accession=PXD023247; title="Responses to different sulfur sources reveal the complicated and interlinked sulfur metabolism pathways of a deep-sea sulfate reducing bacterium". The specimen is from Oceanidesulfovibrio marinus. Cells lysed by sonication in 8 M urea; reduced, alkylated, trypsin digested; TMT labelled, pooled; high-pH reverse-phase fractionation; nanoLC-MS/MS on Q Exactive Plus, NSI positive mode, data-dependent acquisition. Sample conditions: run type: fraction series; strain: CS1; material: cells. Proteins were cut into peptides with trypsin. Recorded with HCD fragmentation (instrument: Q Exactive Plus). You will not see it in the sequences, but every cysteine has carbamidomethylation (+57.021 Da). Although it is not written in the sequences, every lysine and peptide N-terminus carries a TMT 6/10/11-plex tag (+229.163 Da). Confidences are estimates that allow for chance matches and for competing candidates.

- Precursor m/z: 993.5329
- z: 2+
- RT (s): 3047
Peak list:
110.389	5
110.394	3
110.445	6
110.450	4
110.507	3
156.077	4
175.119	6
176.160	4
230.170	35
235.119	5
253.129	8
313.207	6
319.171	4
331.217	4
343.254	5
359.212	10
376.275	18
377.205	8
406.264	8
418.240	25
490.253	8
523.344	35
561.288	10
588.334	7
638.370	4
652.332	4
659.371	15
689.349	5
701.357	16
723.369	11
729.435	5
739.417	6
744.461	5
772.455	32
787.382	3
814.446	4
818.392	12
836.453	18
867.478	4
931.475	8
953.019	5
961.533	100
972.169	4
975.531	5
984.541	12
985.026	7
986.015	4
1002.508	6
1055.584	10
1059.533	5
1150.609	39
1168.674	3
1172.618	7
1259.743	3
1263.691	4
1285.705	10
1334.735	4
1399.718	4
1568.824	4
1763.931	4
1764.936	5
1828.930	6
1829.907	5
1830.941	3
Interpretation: EMAQEIAGLLPADVSGR - firm, 99%
Modified residues: only the fixed ones
Calculated mass: 1985.0455 Da
Precursor error: +2.9 ppm
Cleavages seen: 13 of 16
Precursor neutral mass: 1985.051 Da
What each peak is: y_1+ 175.119; y_3+ 319.171; y_4+ 418.240; y_7+ 701.357; y_8+ 814.446; y_10+ 984.541; y_11+ 1055.584; y_12+ 1168.674; b_1+ 359.212; b_2+ 490.253; b_3+ 561.288; b_4+ 689.349; b_5+ 818.392; b_6+ 931.475; b_7+ 1002.508; b_8+ 1059.533; b_9+ 1172.618; b_10+ 1285.705; b_13+ 1568.824; a_1+ 331.217; intact tag 230.170